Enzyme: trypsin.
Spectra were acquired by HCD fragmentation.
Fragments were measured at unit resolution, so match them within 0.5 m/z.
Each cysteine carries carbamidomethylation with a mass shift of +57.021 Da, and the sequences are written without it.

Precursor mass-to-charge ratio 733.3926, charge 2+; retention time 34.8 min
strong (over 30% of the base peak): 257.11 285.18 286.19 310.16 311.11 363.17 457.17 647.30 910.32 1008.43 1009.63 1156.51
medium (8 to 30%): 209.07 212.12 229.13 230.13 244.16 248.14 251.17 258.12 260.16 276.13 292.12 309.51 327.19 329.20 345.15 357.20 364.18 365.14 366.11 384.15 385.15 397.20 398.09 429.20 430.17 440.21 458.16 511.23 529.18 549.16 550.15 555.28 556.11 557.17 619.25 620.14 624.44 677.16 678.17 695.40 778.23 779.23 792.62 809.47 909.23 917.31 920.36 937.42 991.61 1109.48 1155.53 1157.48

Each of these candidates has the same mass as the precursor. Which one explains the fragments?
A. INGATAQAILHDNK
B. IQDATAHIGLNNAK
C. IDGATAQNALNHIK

Candidate C.

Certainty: 99%
Marked peaks: {"260.16": "y2", "397.20": "y3", "624.44": "y5", "695.40": "y6", "809.47": "y7", "937.42": "y8", "1008.43": "y9", "1109.48": "y10", "555.28": "y10++", "619.25": "y12++", "229.13": "b2", "286.19": "b3", "357.20": "b4", "529.18": "b6", "440.21": "b5-H2O", "329.20": "a4", "511.23": "y4 or b6-H2O"}